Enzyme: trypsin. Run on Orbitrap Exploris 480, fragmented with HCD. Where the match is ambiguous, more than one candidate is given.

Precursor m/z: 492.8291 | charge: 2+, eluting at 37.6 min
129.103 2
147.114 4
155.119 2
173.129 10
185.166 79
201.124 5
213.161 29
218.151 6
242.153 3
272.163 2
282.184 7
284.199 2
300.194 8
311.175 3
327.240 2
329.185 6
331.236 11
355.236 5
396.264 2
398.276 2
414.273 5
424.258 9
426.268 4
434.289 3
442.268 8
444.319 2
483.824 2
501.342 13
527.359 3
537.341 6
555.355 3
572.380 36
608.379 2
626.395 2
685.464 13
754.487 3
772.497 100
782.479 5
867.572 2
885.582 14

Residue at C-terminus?
The residue is lysine (K).

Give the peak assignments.
* 772.497 = y8
* 185.166 = a2
* 572.380 = y6
* 213.161 = b2
* 885.582 = y9
* 501.342 = y5
* 685.464 = y7
* 331.236 = y3
* 300.194 = b3
* 282.184 = b3-H2O
* 218.151 = y2
* 329.185 = internal-SIAG
* 201.124 = y2-NH3
* 355.236 = internal-IAGL
* 147.114 = y1
* 555.355 = y6-NH3
* 242.153 = internal-IAG
* 754.487 = y8-H2O
* 434.289 = y9-H2O^2
* 867.572 = y9-H2O
* 284.199 = internal-GLL
* 129.103 = y1-H2O
* 483.824 = prec-H2O^2
* 444.319 = y4
* 272.163 = internal-SIA

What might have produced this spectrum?
  VLSIAGLLAK 99%

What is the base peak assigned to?
m/z 772.497 is assigned as y8, that is, the last 8 residues (SIAGLLAK), charge 1+.

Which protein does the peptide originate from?
Ribose-phosphate pyrophosphokinase (prs, A0A4V0YQP3, Solidesulfovibrio carbinolicus), residues 289 to 298.

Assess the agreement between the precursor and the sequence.
By calculation the m/z is 492.8262, which means an error of +5.8 ppm.